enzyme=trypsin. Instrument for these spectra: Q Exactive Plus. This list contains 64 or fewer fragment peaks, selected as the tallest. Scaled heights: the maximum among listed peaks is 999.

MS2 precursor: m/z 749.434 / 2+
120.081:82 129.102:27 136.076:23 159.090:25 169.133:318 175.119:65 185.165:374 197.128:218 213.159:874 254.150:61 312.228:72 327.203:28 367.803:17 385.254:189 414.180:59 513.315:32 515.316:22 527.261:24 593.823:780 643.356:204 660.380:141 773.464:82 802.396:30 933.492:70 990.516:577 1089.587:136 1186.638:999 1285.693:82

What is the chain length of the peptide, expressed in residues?
The peptide has 13 residues.

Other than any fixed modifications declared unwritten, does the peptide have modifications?
Yes, report carbamidomethylation on C7.

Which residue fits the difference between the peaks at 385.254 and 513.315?
The separation is 128.061, consistent with glutamine (Q) at residue mass 128.059.

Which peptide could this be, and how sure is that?
LVVPVGC(cam)LFQPLR
Estimated confidence: 0.99
Next best: none found

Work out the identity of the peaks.
y1	175.119
y3	385.254
y4	513.315
y5	660.380
y6	773.464
y7	933.492
y8	990.516
y9	1089.587
y10	1186.638
y10++	593.823
y11++	643.356
b2	213.159
b3	312.228
a2	185.165
VP-CO internal	169.133
VP internal	197.128
PVG internal	254.150
PVGC(cam) internal	414.180
PVGC(cam)L internal	527.261
F immonium	120.081